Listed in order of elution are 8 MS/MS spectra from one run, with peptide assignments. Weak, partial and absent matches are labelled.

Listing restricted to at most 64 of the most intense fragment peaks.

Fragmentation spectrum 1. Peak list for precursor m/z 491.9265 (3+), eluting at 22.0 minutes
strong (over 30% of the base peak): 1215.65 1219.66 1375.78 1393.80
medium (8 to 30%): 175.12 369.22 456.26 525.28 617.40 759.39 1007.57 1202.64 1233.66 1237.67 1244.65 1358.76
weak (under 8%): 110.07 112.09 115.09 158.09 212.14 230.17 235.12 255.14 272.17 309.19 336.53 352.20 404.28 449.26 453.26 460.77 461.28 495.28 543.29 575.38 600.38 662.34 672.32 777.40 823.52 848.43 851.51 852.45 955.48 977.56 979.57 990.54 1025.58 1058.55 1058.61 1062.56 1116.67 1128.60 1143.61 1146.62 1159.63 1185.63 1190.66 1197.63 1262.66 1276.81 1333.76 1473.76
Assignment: (tmtpro)-VGRPHS(ph)SPPR
Certainty: almost certain
Not ruled out: none in contention
Matched intensity: 22%; Cleavages seen: 7 of 9; Species: Rattus norvegicus
Ion assignments: 759.39 (y7-98), 175.12 (y1), 1007.57 (b7-98), 369.22 (y3), 456.26 (y4), 617.40 (b3), 525.28 (y5-98), 460.77 (b6-98^2), 352.20 (y3-17), 112.09 (Imm-R-17), 662.34 (y6-98), 1473.76 (prec), 600.38 (b3-17), 823.52 (a5), 255.14 (y2-17), 851.51 (b5), 110.07 (Imm-H), 404.28 (b1), 272.17 (y2), 158.09 (y1-17)

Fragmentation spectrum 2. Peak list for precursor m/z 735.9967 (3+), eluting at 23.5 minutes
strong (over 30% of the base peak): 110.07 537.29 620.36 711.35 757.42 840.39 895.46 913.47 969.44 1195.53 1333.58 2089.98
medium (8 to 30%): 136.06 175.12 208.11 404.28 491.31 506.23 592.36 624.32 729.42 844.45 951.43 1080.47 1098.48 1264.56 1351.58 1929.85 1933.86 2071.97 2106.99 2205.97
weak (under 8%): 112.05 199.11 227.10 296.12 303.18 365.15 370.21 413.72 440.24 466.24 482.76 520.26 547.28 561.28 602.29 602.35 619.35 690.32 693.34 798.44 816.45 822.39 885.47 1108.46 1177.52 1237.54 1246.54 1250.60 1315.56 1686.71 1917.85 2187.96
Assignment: (tmtpro)-VSEHSS(ph)PEEESSPHQR
Certainty: almost certain
Not ruled out: none in contention
Matched intensity: 70%; Cleavages seen: 15 of 15; Species: Rattus norvegicus
Ion assignments: 110.07 (Imm-H), 620.36 (b3), 1195.53 (y10), 757.42 (b4), 913.47 (b6-98), 969.44 (y8), 840.39 (y7), 711.35 (y6), 537.29 (y4), 729.42 (a4), 1264.56 (y11-98), 1098.48 (y9), 844.45 (b5), 1351.58 (y12-98), 624.32 (y5), 175.12 (y1), 2205.97 (prec), 951.43 (y8-18), 404.28 (b1), 592.36 (a3), 1080.47 (y9-18), 506.23 (b6^2), 491.31 (b2), 413.72 (b5-18^2), 816.45 (a5), 303.18 (y2), 1237.54 (b8), 227.10 (int PE), 370.21 (b4-18^2), 602.35 (b3-18), 1177.52 (y10-18), 822.39 (y7-18), 520.26 (y4-17), 440.24 (y3), 693.34 (y6-18), 199.11 (int PE-28)

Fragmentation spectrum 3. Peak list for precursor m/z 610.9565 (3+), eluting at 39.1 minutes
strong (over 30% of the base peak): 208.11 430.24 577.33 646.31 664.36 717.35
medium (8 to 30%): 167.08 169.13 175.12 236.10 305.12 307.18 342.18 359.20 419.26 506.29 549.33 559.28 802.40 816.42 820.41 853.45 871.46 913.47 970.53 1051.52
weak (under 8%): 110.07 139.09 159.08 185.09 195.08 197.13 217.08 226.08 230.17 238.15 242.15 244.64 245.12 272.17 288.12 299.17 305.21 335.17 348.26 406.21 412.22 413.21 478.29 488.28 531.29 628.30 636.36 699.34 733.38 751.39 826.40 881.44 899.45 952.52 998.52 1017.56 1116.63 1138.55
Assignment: (tmtpro)-NSASSS(ph)PVASEAPSR
Certainty: almost certain
Not ruled out: none in contention
Matched intensity: 69%; Cleavages seen: 13 of 14
Ion assignments: 717.35 (y7), 664.36 (b4), 577.33 (b3), 646.31 (y6), 430.24 (y4), 816.42 (y8), 506.29 (b2), 820.41 (b6-98), 342.18 (y3-17), 169.13 (int PV-28), 359.20 (y3), 559.28 (y5), 913.47 (y9), 549.33 (a3), 175.12 (y1), 419.26 (b1), 167.08 (int PS-18), 636.36 (a4), 699.34 (y7-18), 488.28 (b2-18), 197.13 (int PV), 733.38 (b5-18), 413.21 (y4-17), 305.21 (tag ion), 751.39 (b5), 217.08 (int SE), 185.09 (int PS), 288.12 (int ASE), 245.12 (y2-17), 159.08 (int SA), 628.30 (y6-18), 478.29 (a2)

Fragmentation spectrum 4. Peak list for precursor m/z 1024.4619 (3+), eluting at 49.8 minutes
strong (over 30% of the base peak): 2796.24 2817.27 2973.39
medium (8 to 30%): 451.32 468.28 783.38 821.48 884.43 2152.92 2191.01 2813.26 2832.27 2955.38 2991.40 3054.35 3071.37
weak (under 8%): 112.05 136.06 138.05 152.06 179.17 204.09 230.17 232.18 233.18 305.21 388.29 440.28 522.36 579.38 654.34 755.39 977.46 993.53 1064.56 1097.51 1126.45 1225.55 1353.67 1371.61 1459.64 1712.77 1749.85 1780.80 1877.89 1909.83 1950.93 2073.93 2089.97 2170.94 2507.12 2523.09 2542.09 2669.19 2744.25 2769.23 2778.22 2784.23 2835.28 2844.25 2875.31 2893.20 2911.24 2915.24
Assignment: (tmtpro)-YGEETPDESENRS(ph)EAGDNQGAK(tmtpro)
Certainty: about even
Not ruled out: (tmtpro)-YGEETPDES(ph)ENRSEAGDNQGAK(tmtpro) (less likely)
The peaks do not settle the modification site.
Species: Rattus norvegicus
Ion assignments under the best match: 3071.37 (prec), 821.48 (y5), 884.43 (b5), 2191.01 (y18-98), 451.32 (y1), 2152.92 (b17-98), 468.28 (b1), 783.38 (b4), 1877.89 (y15-98), 579.38 (y3), 654.34 (b3), 1909.83 (b14-98), 305.21 (tag ion), 1225.55 (b8), 993.53 (y7), 2089.97 (y17-98), 1780.80 (b13-98), 440.28 (a1), 2523.09 (b21-98), 1064.56 (y8), 522.36 (y2), 755.39 (a4)

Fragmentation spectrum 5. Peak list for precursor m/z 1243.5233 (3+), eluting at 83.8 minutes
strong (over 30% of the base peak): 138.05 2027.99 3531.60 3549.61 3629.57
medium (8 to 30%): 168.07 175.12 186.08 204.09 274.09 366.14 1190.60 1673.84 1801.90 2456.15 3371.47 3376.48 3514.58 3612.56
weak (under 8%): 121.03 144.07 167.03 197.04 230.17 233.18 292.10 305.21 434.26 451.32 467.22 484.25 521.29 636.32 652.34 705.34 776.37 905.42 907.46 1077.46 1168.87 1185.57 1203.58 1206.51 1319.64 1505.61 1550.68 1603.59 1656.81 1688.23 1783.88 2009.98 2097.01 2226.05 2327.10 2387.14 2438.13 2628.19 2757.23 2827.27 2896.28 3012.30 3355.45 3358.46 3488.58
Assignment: (tmtpro)-ESDS(ph)AEGDETES(ph)PEQPTREPWGPTPAPPDR
Certainty: almost certain
Not ruled out: none in contention
Matched intensity: 32%; Cleavages seen: 12 of 29; Species: Rattus norvegicus
Ion assignments: 2027.99 (y18), 2456.15 (y22-98), 175.12 (y1), 1673.84 (y15), 1190.60 (y11), 1801.90 (y16), 2628.19 (y24-98), 484.25 (y4), 1783.88 (y16-18), 636.32 (b3), 2097.01 (y19-98), 652.34 (y6), 1077.46 (b8-98), 467.22 (y4-17), 434.26 (b1), 2327.10 (y21-98), 907.46 (y9), 305.21 (tag ion), 2009.98 (y18-18), 705.34 (b4-98), 2757.23 (y25-98), 2226.05 (y20-98), 1319.64 (y12), 1603.59 (b12-98), 905.42 (b6-98), 1656.81 (y15-17), 776.37 (b5-98), 1206.51 (b9-98), 521.29 (b2)

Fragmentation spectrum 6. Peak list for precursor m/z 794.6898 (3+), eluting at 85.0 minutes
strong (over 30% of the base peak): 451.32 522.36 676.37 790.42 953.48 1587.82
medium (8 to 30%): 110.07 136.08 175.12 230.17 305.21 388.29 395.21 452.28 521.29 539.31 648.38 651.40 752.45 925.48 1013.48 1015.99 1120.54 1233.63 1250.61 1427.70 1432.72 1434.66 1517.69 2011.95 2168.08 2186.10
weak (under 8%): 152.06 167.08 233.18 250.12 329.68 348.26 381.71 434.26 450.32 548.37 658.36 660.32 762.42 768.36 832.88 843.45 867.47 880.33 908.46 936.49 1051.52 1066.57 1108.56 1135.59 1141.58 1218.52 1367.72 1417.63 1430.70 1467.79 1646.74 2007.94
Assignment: (tmtpro)-FSHNYLS(ph)DS(ph)DTEAK(tmtpro)
Certainty: almost certain
Not ruled out: none in contention
Matched intensity: 59%; Cleavages seen: 11 of 13
Ion assignments: 790.42 (b4), 676.37 (b3), 953.48 (b5), 451.32 (y1), 522.36 (y2), 925.48 (a5), 648.38 (a3), 110.07 (Imm-H), 651.40 (y3), 752.45 (y4), 539.31 (b2), 305.21 (tag ion), 452.28 (b1), 136.08 (Imm-Y), 1250.61 (b8-98), 936.49 (y6-98), 1135.59 (b7-98), 762.42 (a4), 867.47 (y5), 658.36 (b3-18), 1051.52 (y7-98), 329.68 (b3-18^2), 1218.52 (y8-98), 1066.57 (b6)

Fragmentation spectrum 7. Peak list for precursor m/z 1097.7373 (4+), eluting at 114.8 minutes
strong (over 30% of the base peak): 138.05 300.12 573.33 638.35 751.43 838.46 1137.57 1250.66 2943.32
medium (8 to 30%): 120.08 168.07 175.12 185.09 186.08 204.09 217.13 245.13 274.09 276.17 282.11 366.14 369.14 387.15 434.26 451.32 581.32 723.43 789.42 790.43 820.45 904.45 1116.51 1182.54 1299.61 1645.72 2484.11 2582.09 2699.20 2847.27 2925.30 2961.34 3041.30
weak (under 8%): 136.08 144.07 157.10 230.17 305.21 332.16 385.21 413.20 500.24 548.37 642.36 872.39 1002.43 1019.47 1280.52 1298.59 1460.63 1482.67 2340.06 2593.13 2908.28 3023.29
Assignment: (tmtpro)-EFGISPSDIPFSQGSGSRPDLS(ph)PSYDYDDFS(ph)PSITR
Certainty: about even
Not ruled out: (tmtpro)-EFGISPSDIPFS(ph)QGSGSRPDLSPSYDYDDFS(ph)PSITR (less likely); (tmtpro)-EFGISPSDIPFSQGSGSRPDLSPS(ph)YDYDDFS(ph)PSITR (less likely); (tmtpro)-EFGISPSDIPFSQGSGS(ph)RPDLSPSYDYDDFS(ph)PSITR (less likely)
The peaks do not settle the modification site.
Ion assignments under the best match: 838.46 (b5), 1137.57 (b8), 751.43 (b4), 573.33 (y5), 300.12 (int PSD), 638.35 (b3), 1250.66 (b9), 387.15 (int SPSD), 282.11 (int PSD-18), 820.45 (b5-18), 1182.54 (y10-98), 904.45 (y8-98), 217.13 (int PF-28), 723.43 (a4), 434.26 (b1), 276.17 (y2), 789.42 (y7-98), 175.12 (y1), 120.08 (Imm-F), 185.09 (int SP), 581.32 (b2), 245.13 (int PF), 1019.47 (y9-98), 385.21 (int ISPS), 136.08 (Imm-Y), 1002.43 (y8), 642.36 (y6-98), 157.10 (int SP-28), 305.21 (tag ion), 1280.52 (y10), 413.20 (int PSDI), 332.16 (int PFS), 1460.63 (y12-98)

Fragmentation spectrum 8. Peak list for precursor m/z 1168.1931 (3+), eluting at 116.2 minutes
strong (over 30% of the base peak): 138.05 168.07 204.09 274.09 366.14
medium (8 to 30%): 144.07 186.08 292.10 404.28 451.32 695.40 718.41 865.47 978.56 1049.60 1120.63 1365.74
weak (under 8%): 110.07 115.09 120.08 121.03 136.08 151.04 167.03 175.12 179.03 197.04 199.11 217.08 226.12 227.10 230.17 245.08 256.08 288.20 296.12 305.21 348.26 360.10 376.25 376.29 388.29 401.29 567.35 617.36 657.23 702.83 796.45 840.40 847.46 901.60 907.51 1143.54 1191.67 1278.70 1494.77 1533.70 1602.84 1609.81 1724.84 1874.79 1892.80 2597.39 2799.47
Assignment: (tmtpro)-VYQTS(ph)PTDEDEEDDESSAAALFTSELLR
Certainty: almost certain
Not ruled out: none in contention
Matched intensity: 30%; Cleavages seen: 19 of 27; Species: Rattus norvegicus
Ion assignments: 865.47 (y7), 1120.63 (y10), 1049.60 (y9), 978.56 (y8), 695.40 (b3), 404.28 (b1), 1365.74 (y13), 718.41 (y6), 175.12 (y1), 1191.67 (y11), 1278.70 (y12), 567.35 (b2), 796.45 (b4), 136.08 (Imm-Y), 305.21 (tag ion), 120.08 (Imm-F), 617.36 (y5), 847.46 (y7-18), 288.20 (y2), 401.29 (y3), 1724.84 (y16), 1609.81 (y15), 1143.54 (b7-18), 376.29 (a1), 360.10 (int DED), 1494.77 (y14)

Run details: The sample was taken from Rattus norvegicus. Recorded for this sample: material: hippocampus; time: aged (70 weeks old at start); extract: phosphopeptide enrichment; tmt mix: ethanol gavage and water gavage rats; fraction: 11. Proteolytic enzyme: trypsin. Measured on Q Exactive HF.